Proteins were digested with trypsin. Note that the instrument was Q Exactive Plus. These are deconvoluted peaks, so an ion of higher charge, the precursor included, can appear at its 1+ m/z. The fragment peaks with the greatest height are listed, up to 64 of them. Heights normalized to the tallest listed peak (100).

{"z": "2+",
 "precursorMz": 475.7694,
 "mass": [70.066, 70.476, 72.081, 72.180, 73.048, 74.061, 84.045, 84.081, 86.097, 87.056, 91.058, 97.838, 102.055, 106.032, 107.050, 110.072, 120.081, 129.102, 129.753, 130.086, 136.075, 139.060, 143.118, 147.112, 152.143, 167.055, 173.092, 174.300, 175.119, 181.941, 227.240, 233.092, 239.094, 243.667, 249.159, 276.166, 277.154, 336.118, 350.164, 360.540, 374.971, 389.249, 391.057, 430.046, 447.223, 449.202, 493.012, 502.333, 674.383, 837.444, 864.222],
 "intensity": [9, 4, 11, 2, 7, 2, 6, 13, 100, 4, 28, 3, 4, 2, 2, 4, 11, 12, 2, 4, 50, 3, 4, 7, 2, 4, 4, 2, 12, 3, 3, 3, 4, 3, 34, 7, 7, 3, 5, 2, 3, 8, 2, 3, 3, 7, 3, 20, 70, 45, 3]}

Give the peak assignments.
- 175.119: y1
- 276.166: y2
- 389.249: y3
- 502.333: y4
- 674.383: y5
- 837.444: y6
- 277.154: b2
- 449.202: b3
- 249.159: a2
- 336.118: int YD[+57.0215]
- 74.061: immonium T
- 86.097: immonium L/I
- 136.075: immonium Y

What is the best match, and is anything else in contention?
IYD[+57.0215]LITR [0.90]

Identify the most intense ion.
Assignment for m/z 86.097: immonium L/I, i.e. the immonium ion of leucine or isoleucine.

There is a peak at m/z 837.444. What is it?
At m/z 837.444: y6, corresponding to the last 6 residues (YDLITR), charge 1+.

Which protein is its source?
Polysaccharide export protein (Fjoh_0353, A5FN31), residues 423 to 429.